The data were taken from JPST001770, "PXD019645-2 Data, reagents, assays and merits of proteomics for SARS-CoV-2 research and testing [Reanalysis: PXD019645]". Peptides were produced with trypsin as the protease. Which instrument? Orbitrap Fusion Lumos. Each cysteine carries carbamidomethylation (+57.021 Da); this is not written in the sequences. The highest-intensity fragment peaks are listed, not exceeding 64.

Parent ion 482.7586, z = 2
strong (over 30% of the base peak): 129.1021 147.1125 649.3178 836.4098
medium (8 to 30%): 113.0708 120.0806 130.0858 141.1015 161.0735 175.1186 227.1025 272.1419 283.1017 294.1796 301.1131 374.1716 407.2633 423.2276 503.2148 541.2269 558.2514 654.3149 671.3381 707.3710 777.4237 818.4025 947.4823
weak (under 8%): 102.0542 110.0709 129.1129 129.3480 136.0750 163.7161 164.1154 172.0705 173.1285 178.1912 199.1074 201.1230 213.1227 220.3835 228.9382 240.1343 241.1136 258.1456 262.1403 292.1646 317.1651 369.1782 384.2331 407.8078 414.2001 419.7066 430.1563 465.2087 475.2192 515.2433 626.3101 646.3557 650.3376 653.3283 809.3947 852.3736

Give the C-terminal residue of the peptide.
Lysine, written K.

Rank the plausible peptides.
KEGNELFK, probability 98%

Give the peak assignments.
y1 (147.1125) | y2 (294.1796) | y3 (407.2633) | y6 (707.3710) | y7 (836.4098) | b2 (258.1456) | b5 (558.2514) | b6 (671.3381) | b7 (818.4025) | y1-H2O (129.1021) | y1-NH3 (130.0858) | y5-NH3^2+ (317.1651) | b2-H2O (240.1343) | b2-NH3 (241.1136) | b5-NH3 (541.2269) | b6-H2O (653.3283) | b6-NH3 (654.3149) | int(EGN-H2O) (283.1017) | int(EGN) (301.1131) | int(GNEL) (414.2001) | int(EGNE) (430.1563) | imm(E) (102.0542) | imm(F) (120.0806)

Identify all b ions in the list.
b2, b5, b6 and b7.

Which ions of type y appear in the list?
y1, y2, y3, y6 and y7.

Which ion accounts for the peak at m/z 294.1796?
Assignment for m/z 294.1796: y2, i.e. the last 2 residues (FK), charge 1+.

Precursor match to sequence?
Taking 482.7585 as the calculated m/z, the error equals +0.1 ppm.